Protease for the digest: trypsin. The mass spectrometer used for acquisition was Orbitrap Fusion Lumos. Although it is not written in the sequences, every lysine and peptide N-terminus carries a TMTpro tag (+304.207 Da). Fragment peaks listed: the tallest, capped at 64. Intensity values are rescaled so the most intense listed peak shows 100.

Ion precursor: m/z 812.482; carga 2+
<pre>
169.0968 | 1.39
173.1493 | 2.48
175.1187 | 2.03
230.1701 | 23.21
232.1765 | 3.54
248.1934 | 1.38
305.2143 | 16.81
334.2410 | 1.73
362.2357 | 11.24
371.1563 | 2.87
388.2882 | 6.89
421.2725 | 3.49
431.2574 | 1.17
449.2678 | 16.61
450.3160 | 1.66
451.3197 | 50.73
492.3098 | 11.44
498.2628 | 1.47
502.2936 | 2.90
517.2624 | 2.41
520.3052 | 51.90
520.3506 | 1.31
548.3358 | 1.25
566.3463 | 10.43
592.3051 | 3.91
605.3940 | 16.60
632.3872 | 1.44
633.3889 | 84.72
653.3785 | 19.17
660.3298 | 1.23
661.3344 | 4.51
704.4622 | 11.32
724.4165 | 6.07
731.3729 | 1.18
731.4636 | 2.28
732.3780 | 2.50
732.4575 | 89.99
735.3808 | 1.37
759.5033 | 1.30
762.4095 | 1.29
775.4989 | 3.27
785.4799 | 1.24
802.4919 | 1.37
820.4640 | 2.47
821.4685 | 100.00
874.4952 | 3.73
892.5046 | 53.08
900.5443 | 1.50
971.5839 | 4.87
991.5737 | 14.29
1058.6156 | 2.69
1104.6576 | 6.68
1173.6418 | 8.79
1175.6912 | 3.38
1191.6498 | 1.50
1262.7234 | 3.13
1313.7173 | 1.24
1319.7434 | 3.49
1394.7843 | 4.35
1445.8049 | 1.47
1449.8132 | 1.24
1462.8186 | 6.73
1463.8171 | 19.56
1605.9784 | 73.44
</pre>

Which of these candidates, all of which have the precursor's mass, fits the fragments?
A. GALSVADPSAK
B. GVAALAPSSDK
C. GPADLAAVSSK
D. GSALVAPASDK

Option D, GSALVAPASDK. Ion types: b and y; matched: 9 for A, 8 for B, 4 for C and 19 for D.

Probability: 99%
Peaks accounted for: internal AP (169.10); tag ion (305.21); a1 (334.24); b1 (362.24); internal PASD (371.16); a2 (421.27); b2-H2O (431.26); b2 (449.27); y1 (451.32); a3 (492.31); b3-H2O (502.29); b3 (520.31); y2-H2O (548.34); y2 (566.35); a4 (605.39); b4 (633.39); y3 (653.38); a5 (704.46); y4 (724.42); b5 (732.46); b6-H2O (785.48); y5 (821.47); y6-H2O (874.50); y6 (892.50); b7 (900.54); b8 (971.58); y7 (991.57); b9 (1058.62); y8 (1104.66); b10 (1173.64); y9 (1175.69); y10 (1262.72)